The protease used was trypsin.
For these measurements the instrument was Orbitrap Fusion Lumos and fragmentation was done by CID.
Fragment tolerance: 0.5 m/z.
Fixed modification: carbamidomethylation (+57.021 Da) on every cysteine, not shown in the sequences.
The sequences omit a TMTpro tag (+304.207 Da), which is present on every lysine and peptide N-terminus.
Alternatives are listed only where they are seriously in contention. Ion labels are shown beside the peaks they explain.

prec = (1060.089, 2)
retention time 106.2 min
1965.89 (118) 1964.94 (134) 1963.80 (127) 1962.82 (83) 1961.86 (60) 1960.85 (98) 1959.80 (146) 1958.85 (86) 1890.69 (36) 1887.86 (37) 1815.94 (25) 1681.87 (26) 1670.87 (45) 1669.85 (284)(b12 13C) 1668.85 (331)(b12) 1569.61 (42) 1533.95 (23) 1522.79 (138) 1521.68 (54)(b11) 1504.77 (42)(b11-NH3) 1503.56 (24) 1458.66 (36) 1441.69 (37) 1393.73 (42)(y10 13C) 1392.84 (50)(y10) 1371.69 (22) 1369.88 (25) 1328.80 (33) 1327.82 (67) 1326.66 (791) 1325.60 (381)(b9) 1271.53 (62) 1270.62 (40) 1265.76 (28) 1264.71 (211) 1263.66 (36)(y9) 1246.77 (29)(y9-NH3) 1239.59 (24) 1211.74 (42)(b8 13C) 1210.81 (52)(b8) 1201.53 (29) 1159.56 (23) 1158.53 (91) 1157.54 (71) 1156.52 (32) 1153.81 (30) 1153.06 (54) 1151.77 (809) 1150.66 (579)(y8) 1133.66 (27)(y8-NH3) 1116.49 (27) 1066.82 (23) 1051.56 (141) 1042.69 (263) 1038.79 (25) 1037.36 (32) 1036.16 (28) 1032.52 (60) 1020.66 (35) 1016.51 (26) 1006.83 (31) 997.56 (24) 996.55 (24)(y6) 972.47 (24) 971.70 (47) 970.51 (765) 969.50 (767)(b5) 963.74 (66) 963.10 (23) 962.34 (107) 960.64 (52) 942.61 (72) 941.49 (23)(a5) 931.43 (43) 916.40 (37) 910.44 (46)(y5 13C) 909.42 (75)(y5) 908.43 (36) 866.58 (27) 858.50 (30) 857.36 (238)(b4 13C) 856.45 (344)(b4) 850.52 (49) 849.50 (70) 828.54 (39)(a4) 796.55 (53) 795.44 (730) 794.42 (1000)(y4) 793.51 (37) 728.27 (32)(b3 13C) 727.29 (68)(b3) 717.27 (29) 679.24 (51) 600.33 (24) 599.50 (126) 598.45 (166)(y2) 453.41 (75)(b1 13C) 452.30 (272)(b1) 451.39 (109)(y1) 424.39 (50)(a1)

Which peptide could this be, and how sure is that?
FFQELPGSDPVFK [secure]

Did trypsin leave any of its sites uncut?
None present.

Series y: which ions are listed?
y1, y2, y4, y5, y6, y8, y9 and y10.

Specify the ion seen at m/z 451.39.
That's y1 at m/z 451.39, in other words the last residue (K), charge 1+.

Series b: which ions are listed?
b1, b3, b4, b5, b8, b9, b11 and b12.